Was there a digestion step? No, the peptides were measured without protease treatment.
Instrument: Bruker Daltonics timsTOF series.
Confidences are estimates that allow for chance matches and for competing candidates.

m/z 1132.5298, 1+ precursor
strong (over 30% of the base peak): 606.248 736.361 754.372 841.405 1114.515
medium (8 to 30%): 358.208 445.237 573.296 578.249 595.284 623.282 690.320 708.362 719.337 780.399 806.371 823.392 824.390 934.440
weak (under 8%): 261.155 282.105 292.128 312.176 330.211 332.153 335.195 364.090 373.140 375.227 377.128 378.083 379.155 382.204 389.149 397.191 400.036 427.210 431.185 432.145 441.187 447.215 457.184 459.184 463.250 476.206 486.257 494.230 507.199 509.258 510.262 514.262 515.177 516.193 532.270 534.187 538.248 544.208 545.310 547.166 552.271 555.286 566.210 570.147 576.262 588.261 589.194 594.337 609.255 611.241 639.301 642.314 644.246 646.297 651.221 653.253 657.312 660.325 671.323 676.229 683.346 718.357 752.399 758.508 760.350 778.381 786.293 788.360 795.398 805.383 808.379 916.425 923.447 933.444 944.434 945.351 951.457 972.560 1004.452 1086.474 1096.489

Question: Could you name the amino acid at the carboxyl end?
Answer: Y = tyrosine.

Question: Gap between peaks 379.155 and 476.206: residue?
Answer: Gap 97.051: proline (P), residue mass 97.053.

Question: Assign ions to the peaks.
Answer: 510.262 -> y4, 657.312 -> y5 +F, 754.372 -> y6 +P, 841.405 -> y7 +S, 1004.452 -> y8 +Y, 292.128 -> b2 +QY, 379.155 -> b3 +S, 476.206 -> b4 +P, 623.282 -> b5 +F, 736.361 -> b6 +L, 823.392 -> b7 +S, 951.457 -> b8 +Q, 639.301 -> y5-H2O, 824.390 -> y7-NH3, 459.184 -> b4-NH3, 606.248 -> b5-NH3, 718.357 -> b6-H2O, 719.337 -> b6-NH3, 805.383 -> b7-H2O, 806.371 -> b7-NH3, 933.444 -> b8-H2O, 934.440 -> b8-NH3, 595.284 -> a5, 708.362 -> a6, 795.398 -> a7, 923.447 -> a8, 1114.515 -> parent-H2O, 261.155 -> internal-FL, 332.153 -> internal-SPF, 358.208 -> internal-PFL, 445.237 -> internal-SPFL, 573.296 -> internal-PFLSQ

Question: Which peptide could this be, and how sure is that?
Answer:
1) QYSPFLSQY, 0.99